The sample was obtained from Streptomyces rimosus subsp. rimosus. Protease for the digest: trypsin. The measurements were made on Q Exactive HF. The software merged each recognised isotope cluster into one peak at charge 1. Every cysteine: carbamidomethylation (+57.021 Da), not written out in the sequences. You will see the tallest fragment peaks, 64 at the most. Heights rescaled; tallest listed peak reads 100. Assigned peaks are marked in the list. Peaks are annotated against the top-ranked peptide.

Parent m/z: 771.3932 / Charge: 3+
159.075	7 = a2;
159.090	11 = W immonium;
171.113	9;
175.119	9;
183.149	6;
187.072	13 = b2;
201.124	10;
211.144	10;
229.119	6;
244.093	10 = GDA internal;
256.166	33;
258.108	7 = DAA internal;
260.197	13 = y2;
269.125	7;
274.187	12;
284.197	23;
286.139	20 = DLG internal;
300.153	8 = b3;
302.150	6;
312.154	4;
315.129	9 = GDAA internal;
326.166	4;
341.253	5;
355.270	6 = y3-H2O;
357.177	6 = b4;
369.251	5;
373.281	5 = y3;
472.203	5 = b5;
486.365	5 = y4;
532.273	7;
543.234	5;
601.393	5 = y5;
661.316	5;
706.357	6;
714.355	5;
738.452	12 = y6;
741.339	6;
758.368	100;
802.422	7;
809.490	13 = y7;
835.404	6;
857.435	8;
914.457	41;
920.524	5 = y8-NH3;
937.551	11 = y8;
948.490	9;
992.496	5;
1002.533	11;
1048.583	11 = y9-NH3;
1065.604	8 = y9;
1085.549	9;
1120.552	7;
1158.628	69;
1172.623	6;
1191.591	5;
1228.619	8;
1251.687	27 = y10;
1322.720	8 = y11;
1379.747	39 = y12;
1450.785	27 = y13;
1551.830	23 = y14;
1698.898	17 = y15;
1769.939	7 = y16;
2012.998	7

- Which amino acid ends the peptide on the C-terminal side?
  Lysine [K].

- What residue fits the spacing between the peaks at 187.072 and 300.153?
  A residue mass of 113.084, that of leucine or isoleucine (L/I), matches the observed gap of 113.081.

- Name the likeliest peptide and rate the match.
  ADLGDAAFTAGAWQQAHDLLLK
Confidence: almost certain

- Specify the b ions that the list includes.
  b2, b3, b4 and b5.

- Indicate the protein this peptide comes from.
  Malate synthase (aceB2, A0ABY3YWN8), residues 501 to 522.

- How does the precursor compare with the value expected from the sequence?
  Computed m/z 771.3938, giving -0.8 ppm error.

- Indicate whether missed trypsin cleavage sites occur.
  None were missed.